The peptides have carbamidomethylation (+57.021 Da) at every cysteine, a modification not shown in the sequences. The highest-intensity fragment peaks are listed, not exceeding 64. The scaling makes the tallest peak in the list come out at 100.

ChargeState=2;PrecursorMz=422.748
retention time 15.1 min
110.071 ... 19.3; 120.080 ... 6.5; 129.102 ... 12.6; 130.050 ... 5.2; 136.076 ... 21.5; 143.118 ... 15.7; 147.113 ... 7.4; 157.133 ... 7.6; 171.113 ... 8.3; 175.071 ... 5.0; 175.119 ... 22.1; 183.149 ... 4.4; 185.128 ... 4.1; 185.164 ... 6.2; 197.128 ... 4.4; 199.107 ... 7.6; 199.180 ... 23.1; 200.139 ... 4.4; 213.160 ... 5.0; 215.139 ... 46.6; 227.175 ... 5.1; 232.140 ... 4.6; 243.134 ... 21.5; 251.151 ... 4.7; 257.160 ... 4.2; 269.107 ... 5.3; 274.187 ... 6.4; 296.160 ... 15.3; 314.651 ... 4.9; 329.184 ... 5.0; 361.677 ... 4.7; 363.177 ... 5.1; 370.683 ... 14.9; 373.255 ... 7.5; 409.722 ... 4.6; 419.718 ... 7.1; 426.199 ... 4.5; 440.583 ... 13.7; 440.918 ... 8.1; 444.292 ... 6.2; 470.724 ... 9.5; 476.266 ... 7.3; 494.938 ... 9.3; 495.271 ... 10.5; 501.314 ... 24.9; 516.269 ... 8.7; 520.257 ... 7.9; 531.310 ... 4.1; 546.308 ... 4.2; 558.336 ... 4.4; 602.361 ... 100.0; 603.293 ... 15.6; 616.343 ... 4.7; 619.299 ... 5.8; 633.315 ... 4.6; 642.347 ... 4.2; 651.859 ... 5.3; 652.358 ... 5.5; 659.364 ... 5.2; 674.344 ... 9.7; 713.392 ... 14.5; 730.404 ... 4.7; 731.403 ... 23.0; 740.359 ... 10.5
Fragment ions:
175.119  y1 +R
274.187  y2 +V
373.255  y3 +V
444.292  y4 +A
501.314  y5 +G
602.361  y6 +T
731.403  y7 +E
243.134  b2 +LE
257.160  y2-NH3
713.392  y7-H2O
215.139  a2
143.118  internal-AV-CO
171.113  internal-AV
329.184  internal-TGAV
Top hit: LETGAVVR (99%)
Modified residues: none | Monoisotopic mass: 843.4814 Da | Matched intensity: 44% | Bonds covered: 7 of 7 | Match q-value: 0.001 | Precursor neutral mass: 843.481 Da | Stretches of unproven order: none

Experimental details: Proteins were subjected to digestion with trypsin. Instrument = LTQ Orbitrap; fragmentation = HCD.